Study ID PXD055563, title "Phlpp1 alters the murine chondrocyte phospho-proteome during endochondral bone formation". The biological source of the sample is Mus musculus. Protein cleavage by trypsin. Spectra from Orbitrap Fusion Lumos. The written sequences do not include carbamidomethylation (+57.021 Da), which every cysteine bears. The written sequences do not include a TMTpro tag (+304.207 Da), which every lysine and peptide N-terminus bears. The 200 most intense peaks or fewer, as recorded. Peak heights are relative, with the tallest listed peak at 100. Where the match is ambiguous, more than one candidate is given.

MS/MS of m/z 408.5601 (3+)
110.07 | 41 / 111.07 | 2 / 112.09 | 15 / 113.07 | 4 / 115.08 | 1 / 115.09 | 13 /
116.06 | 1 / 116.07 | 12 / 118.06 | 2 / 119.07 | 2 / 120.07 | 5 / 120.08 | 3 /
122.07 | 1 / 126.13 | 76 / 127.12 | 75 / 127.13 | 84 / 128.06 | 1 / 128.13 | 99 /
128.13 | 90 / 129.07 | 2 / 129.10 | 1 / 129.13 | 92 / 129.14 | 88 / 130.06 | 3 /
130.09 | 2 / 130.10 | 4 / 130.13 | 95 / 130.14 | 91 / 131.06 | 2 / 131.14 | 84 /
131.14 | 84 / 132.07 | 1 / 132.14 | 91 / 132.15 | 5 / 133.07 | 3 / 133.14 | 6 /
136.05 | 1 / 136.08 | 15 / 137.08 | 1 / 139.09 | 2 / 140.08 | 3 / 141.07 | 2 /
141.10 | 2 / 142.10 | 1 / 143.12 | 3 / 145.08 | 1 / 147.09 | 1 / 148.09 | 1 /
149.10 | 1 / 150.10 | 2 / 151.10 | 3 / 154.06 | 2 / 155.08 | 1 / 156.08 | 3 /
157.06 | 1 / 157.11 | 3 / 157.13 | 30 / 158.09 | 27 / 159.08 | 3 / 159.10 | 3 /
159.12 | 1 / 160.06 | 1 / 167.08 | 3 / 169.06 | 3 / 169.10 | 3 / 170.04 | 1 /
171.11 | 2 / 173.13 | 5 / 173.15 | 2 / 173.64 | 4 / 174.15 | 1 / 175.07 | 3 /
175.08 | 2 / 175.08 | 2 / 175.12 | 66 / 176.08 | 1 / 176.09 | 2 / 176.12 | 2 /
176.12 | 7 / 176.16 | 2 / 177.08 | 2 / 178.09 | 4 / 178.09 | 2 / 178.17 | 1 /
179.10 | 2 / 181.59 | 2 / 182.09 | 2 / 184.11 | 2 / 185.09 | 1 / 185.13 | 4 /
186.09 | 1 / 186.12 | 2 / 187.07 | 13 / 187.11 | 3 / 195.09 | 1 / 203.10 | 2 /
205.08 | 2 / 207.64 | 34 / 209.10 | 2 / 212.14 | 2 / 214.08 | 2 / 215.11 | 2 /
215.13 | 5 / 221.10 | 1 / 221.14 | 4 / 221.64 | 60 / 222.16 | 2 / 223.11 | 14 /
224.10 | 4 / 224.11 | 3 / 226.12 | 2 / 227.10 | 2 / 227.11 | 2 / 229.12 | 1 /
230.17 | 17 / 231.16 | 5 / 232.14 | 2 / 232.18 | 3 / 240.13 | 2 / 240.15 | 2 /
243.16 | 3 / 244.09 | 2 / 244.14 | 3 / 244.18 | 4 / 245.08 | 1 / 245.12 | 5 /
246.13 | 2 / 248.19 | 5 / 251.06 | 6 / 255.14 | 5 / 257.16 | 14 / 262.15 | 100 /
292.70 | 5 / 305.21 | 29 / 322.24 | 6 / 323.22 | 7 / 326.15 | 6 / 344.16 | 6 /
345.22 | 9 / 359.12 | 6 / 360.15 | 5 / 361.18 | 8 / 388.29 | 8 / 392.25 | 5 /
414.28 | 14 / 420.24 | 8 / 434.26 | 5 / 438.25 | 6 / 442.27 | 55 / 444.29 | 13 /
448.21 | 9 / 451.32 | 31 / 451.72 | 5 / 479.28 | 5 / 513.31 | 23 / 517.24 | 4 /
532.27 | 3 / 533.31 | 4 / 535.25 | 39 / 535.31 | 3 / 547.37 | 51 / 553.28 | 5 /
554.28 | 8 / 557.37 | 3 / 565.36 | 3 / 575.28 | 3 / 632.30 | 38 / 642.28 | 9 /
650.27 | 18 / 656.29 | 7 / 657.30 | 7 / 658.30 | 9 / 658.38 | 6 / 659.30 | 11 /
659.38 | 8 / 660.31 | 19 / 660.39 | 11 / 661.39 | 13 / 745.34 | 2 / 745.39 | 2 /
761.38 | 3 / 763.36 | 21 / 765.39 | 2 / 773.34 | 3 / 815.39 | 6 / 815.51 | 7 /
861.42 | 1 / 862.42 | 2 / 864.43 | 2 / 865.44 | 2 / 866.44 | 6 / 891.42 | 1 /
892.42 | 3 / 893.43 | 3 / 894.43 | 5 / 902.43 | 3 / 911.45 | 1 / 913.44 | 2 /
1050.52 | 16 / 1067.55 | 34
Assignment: RLDSSGER, very high, 99%
Explained intensity: 54% | Cleavages seen: 6 of 7 | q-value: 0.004 | Species: Mus musculus | Measured neutral mass: 1222.658 Da | Stretches of unproven order: G6-E7
Identified fragments: 112.09 -> imm R-NH3, 126.13 -> reporter ion, 127.12 -> reporter ion, 127.13 -> reporter ion, 128.13 -> reporter ion, 128.13 -> reporter ion, 129.13 -> reporter ion, 129.14 -> reporter ion, 130.13 -> reporter ion, 130.14 -> reporter ion, 131.14 -> reporter ion, 131.14 -> reporter ion, 132.14 -> reporter ion, 132.15 -> reporter ion, 133.14 -> reporter ion, 157.11 -> y1-H2O, 158.09 -> y1-NH3, 159.10 -> y1-NH3 isotope, 175.12 -> y1, 231.16 -> b1++, 305.21 -> whole tag, 344.16 -> y3-NH3, 345.22 -> b3++, 361.18 -> y3, 448.21 -> y4, 517.24 -> y5-H2O, 535.25 -> y5, 557.37 -> b2-NH3, 650.27 -> y6, 745.34 -> y7-H2O, 763.36 -> y7